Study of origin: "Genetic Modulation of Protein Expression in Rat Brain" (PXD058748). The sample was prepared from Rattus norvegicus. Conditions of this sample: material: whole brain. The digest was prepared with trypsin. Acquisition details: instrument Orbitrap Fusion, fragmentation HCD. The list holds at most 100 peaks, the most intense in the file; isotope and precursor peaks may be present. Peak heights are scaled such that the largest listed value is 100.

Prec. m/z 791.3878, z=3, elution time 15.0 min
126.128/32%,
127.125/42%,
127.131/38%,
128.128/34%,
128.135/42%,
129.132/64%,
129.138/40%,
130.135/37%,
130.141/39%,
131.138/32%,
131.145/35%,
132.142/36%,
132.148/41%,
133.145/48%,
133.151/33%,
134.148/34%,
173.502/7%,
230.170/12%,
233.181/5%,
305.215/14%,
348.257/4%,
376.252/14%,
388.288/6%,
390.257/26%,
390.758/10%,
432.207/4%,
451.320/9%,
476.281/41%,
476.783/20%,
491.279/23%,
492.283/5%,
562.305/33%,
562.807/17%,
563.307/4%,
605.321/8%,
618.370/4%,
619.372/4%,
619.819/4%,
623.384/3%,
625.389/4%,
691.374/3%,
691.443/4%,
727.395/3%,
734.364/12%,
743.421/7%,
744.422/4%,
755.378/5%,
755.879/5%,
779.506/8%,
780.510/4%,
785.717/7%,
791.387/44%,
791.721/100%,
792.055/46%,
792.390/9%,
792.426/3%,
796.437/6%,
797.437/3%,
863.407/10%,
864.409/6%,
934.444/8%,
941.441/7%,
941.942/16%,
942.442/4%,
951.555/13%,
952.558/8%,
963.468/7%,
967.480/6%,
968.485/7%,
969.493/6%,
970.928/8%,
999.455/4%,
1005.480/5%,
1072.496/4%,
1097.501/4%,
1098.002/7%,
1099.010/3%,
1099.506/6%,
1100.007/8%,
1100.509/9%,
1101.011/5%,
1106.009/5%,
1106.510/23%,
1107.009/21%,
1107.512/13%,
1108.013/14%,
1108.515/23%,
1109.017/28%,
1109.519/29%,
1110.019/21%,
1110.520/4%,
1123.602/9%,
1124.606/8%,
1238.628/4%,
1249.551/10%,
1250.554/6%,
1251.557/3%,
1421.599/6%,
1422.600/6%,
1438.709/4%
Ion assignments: 791.721: p^3 13C, 129.132: tag reporter, 133.145: tag reporter, 792.055: p^3 13C2, 791.387: p^3, 127.125: tag reporter, 128.135: tag reporter, 132.148: tag reporter, 476.281: y6^2, 129.138: tag reporter, 130.141: tag reporter, 127.131: tag reporter, 130.135: tag reporter, 132.142: tag reporter, 131.145: tag reporter, 134.148: tag reporter, 128.128: tag reporter, 562.305: y8^2, 133.151: tag reporter, 131.138: tag reporter, 126.128: tag reporter, 390.257: y4^2, 491.279: b2, 476.783: y6^2 13C, 562.807: y8^2 13C, 941.942: y16^2 13C, 305.215: whole tag, 376.252: b1, 951.555: y6, 734.364: b5, 863.407: b6, 1249.551: b10, 390.758: y4^2 13C, 451.320: y1, 1123.602: y8, 792.390: p^3 13C3, 779.506: y4, 934.444: b7, 1124.606: y8 13C, 952.558: y6 13C, 605.321: b4, 785.717: p-NH3^3, 941.441: y16^2, 1421.599: b12, 864.409: b6 13C, 1422.600: b12 13C, 1250.554: b10 13C, 755.378: y12^2, 492.283: b2 13C, 1005.480: b8, 755.879: y12^2 13C, 1438.709: y11, 348.257: a1, 619.819: y9^2, 1238.628: y9, 563.307: y8^2 13C2, 942.442: y16^2 13C2, 780.510: y4 13C, 691.443: y3-NH3, 1251.557: b10 13C2
Leading candidate: [TMTpro]-ADGGEEAAEDGDGDATRK[TMTpro] 99%
Modifications: a TMTpro tag on the N-terminus and a TMTpro tag on K18; Elemental formula: C83[13C]14H156N24[15N]4O40; Precursor mass error: +1.3 ppm; Cleavages seen: 12 of 17; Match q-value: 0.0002; Protein: H/ACA ribonucleoprotein complex subunit DKC1 (Dkc1, P40615); Residues: 478-495; Organism: Rattus norvegicus; Measured neutral mass: 2371.142 Da; Order taken from the database: G11-D12, G13-D14, A15-R17